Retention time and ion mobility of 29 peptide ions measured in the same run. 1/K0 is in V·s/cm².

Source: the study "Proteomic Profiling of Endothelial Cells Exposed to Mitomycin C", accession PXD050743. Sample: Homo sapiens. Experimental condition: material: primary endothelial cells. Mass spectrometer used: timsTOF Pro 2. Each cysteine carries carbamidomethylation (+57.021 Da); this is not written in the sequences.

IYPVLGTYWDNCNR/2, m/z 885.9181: 47.0 min, 1/K0 1.086
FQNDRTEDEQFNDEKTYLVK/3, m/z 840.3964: 22.4 min, 1/K0 1.028
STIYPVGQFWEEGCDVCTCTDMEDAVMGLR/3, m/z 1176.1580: 59.9 min, 1/K0 1.120
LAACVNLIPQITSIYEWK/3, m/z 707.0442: 61.2 min, 1/K0 0.965
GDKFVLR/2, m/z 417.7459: 14.4 min, 1/K0 0.788
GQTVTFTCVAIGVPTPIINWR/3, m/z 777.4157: 60.7 min, 1/K0 1.018
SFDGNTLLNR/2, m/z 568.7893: 25.0 min, 1/K0 0.903
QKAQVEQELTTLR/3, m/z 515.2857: 21.6 min, 1/K0 0.792
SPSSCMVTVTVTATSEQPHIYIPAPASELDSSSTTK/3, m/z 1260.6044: 51.4 min, 1/K0 1.188
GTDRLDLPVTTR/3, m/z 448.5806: 24.3 min, 1/K0 0.770
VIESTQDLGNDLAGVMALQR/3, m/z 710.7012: 52.7 min, 1/K0 0.979
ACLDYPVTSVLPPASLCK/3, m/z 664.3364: 51.1 min, 1/K0 0.856
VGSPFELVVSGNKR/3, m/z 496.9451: 36.2 min, 1/K0 0.836
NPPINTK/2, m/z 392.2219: 7.6 min, 1/K0 0.744
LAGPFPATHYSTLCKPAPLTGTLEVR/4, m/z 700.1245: 43.6 min, 1/K0 0.965
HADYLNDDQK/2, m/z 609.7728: 8.2 min, 1/K0 0.931
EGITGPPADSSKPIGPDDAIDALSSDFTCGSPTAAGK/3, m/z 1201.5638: 52.2 min, 1/K0 1.154
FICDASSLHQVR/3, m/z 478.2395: 18.8 min, 1/K0 0.825
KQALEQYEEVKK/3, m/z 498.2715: 10.4 min, 1/K0 0.806
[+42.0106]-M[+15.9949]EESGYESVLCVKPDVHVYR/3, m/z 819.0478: 40.2 min, 1/K0 0.985
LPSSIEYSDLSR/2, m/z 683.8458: 28.3 min, 1/K0 0.999
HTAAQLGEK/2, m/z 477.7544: 6.2 min, 1/K0 0.835
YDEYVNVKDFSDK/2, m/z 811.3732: 25.2 min, 1/K0 1.043
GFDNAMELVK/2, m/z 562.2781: 34.8 min, 1/K0 0.892
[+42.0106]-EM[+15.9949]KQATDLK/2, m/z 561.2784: 14.5 min, 1/K0 0.904
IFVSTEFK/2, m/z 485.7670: 29.1 min, 1/K0 0.834
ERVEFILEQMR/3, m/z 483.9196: 39.5 min, 1/K0 0.773
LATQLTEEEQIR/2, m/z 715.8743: 22.9 min, 1/K0 1.005
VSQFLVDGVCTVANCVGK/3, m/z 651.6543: 48.3 min, 1/K0 0.892